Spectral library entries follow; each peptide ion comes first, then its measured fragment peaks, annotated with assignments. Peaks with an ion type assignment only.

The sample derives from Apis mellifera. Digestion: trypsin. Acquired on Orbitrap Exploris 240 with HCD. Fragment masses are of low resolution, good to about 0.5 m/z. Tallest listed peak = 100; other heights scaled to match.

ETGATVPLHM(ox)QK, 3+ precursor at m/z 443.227
	147.3/15 "y(1)"
	258.3/10 "y(2)-NH3"
	280.3/13 "b(6) 2+ or y(4) 2+"
	331.3/10 "a(4)"
	385.3/96 "y(6) 2+ or b(8) 2+"
	422.3/44 "y(3)"
	559.4/84 "y(4) or b(6)"
	672.4/26 "y(5)"
	673.4/10 "y(5) iso1"
	769.5/100 "y(6) or b(8)"
ID confidence: firm

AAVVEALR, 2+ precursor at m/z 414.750
	115.2/53 "a(2)"
	143.2/54 "b(2)"
	157.2/52 "y(1)-H2O"
	175.2/62 "y(1)"
	242.2/19 "b(3)"
	271.2/18 "y(2)-NH3"
	288.3/7 "y(2)"
	342.3/13 "y(3)-NH3"
	359.3/43 "y(3)"
	360.3/8 "y(3) iso1"
	470.3/11 "b(5)"
	488.3/80 "y(4)"
	489.3/23 "y(4) iso1"
	587.4/100 "y(5)"
	588.4/35 "y(5) iso1"
	668.5/8 "y(6)-H2O"
	686.5/36 "y(6)"
	687.5/17 "y(6) iso1"
	757.5/7 "y(7)"
ID confidence: firm

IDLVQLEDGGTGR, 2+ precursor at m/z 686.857
	175.2/23 "y(1)"
	201.2/43 "a(2)"
	211.2/13 "b(2)-H2O"
	215.2/15 "y(2)-NH3"
	229.1/100 "b(2)"
	314.3/15 "a(3)"
	324.2/12 "b(3)-H2O"
	342.3/94 "b(3)"
	413.3/14 "a(4)"
	441.3/16 "b(4)"
	447.3/97 "y(5)"
	448.3/20 "y(5) iso1"
	562.3/46 "y(6)"
	674.4/27 "y(7)-NH3"
	691.4/60 "y(7)"
	692.4/18 "y(7) iso1"
	804.5/87 "y(8)"
	805.5/28 "y(8) iso1"
	914.5/29 "y(9)-H2O"
	915.5/48 "y(9)-NH3"
	916.5/21 "y(9)-NH3 iso1"
	932.6/94 "y(9)"
	933.5/36 "y(9) iso1"
	1031.6/33 "y(10)"
	1032.5/19 "y(10) iso1"
ID confidence: firm

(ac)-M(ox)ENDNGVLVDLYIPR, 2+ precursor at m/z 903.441
	136.3/10 "imm Y"
	175.2/47 "y(1)"
	190.1/53 "b(1)"
	255.2/24 "y(2)-NH3"
	272.2/100 "y(2)"
	368.2/11 "y(3)-NH3"
	385.3/40 "y(3)"
	548.3/32 "b(4) or y(4)"
	661.4/41 "y(5)"
	702.3/18 "b(6)-NH3"
	719.4/46 "b(6)"
	720.3/10 "b(6) iso1"
	776.5/45 "y(6)"
	777.4/12 "y(6) iso1"
	875.6/29 "y(7)"
	988.7/72 "y(8)"
	989.7/26 "y(8) iso1"
	1144.8/22 "y(10)"
	1145.7/13 "y(10) iso1"
	1258.8/15 "y(11)"
ID confidence: firm

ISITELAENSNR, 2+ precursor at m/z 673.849
	173.2/63 "a(2)"
	175.2/35 "y(1)"
	183.2/36 "b(2)-H2O"
	201.2/100 "b(2)"
	272.2/25 "y(2)-NH3"
	296.3/26 "b(3)-H2O"
	473.3/20 "y(4)-NH3"
	490.3/41 "y(4)"
	619.4/31 "y(5)"
	690.4/78 "y(6)"
	803.5/47 "y(7)"
	932.5/27 "y(8)"
	1033.6/33 "y(9)"
ID confidence: firm